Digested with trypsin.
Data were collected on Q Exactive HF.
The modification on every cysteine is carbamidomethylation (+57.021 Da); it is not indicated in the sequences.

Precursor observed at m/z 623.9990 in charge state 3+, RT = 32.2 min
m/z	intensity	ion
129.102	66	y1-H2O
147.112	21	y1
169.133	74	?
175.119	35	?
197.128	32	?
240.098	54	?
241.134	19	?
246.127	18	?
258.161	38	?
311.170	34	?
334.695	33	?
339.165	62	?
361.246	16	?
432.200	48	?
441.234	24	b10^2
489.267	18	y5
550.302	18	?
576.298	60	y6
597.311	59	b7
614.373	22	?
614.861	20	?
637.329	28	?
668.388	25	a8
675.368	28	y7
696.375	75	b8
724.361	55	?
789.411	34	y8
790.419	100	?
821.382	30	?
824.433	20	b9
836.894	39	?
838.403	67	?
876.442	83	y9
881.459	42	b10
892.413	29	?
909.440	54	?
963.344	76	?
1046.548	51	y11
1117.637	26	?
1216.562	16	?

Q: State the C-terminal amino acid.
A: That is lysine (K).

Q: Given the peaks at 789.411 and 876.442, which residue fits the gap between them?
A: Peak-to-peak difference 87.031; matches serine (S), residue mass 87.032.

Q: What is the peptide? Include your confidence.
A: SGRAPAGVQGLSNVSSTGPK
Match probability: 0.99

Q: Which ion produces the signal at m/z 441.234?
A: The peak at m/z 441.234 comes from b10^2, that is, the first 10 residues (SGRAPAGVQG), charge 2+.

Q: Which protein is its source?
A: SWI/SNF complex subunit SMARCC2 (A0A7M7H7W5), residues 313 to 332.

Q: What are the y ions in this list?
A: y1, y5, y6, y7, y8, y9 and y11.

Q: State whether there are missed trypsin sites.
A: The enzyme failed to cut after R3, giving a count of 1.